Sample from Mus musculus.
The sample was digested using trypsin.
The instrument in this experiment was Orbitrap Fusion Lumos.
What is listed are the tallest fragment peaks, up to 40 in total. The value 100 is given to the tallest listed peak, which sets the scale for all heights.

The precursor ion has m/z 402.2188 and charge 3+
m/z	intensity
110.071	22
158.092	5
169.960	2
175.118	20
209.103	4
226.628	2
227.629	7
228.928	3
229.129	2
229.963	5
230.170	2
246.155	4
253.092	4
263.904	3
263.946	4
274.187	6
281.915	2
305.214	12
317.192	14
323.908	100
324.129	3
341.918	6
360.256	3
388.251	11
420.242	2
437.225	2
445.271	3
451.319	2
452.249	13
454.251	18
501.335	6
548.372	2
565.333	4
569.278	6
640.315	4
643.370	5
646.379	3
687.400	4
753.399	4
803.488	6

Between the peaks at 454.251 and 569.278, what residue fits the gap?
Delta = 115.027; match: aspartate (D) (residue mass 115.027).

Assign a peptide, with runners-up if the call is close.
[+304.2071]-M[+15.9949]LADHAAR
ID confidence: 0.99

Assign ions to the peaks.
175.118 (y1), 246.155 (y2), 317.192 (y3), 454.251 (y4), 227.629 (y4^2), 569.278 (y5), 640.315 (y6), 753.399 (y7), 452.249 (b1), 565.333 (b2), 158.092 (y1-NH3), 229.129 (y2-NH3), 437.225 (y4-NH3), 501.335 (b2-CH4SO), 687.400 (b4-CH4SO), 324.129 (int. ADH), 110.071 (Imm-H), 305.214 (whole tag)

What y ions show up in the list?
y1, y2, y3, y4, y5, y6 and y7.

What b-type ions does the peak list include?
b1 and b2.

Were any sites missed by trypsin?
It has none.

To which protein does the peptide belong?
Exportin-1 (Xpo1, Q6P5F9), residues 7 to 14.